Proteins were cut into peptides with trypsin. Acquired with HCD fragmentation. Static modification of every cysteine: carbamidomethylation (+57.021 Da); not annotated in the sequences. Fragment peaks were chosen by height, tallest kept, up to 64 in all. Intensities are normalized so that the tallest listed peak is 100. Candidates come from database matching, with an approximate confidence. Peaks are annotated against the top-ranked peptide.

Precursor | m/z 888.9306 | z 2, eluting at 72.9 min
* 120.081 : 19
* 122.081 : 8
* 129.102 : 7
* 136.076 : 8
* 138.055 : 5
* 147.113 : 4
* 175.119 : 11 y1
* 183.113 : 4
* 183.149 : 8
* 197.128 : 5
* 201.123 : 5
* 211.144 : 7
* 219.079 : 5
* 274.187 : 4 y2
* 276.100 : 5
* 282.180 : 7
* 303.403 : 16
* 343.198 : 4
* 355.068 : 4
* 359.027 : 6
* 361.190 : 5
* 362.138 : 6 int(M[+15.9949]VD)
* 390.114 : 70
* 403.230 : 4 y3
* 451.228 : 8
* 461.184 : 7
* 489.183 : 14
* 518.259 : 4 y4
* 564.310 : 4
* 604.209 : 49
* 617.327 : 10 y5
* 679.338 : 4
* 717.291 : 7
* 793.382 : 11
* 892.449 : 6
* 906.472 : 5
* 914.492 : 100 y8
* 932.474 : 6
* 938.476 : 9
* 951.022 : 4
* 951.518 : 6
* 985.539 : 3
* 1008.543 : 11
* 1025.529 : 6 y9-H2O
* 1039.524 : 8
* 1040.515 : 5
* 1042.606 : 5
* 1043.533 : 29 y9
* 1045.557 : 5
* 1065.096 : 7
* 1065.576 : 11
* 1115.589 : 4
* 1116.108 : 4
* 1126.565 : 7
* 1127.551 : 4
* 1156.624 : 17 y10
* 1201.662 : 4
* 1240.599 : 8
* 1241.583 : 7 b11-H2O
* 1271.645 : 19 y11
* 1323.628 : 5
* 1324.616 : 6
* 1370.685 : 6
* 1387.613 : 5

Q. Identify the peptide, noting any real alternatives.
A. CVM[+15.9949]VDLEPTVVDEVR [0.99]